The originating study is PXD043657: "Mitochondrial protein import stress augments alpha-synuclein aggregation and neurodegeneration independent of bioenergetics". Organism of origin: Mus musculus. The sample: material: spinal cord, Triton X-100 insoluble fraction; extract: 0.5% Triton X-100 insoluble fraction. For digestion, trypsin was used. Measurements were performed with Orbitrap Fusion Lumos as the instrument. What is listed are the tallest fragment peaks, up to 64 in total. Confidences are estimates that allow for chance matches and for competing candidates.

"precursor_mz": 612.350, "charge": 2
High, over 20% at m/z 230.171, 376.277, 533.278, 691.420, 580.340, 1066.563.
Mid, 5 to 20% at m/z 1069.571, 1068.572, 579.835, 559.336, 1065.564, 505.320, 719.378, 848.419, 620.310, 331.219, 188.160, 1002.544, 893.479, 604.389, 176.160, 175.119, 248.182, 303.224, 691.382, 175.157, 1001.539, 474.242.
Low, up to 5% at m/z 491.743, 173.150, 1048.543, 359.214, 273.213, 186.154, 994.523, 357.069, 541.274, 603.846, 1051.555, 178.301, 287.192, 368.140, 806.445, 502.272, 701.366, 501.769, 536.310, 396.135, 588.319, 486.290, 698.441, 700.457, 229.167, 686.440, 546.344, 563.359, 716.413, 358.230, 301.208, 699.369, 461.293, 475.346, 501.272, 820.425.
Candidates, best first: {"[TMT6plex]-TSN[Deamidated]SVEK[TMT6plex]": "almost certain"}
PTMs: a TMT 6/10/11-plex tag on the N-terminus, deamidation on N3 and a TMT 6/10/11-plex tag on K7
Elemental formula: C46[13C]8H92N10[15N]2O19
Calculated monoisotopic mass: 1222.6811 Da
Explained intensity: 48%
Protein's organism: Mus musculus
Precursor neutral mass: 1222.685 Da
Ion assignments:
| m/z | ion |
|---|---|
| 230.17 | whole tag |
| 376.28 | y1 |
| 533.28 | b3 |
| 691.42 | y4 |
| 505.32 | y2 |
| 719.38 | b5 |
| 848.42 | b6 |
| 620.31 | b4 |
| 331.22 | b1 |
| 893.48 | y6 |
| 604.39 | y3 |
| 303.22 | a1 |
| 691.38 | a5 |
| 806.45 | y5 |
| 701.37 | b5-18 |
| 820.43 | a6 |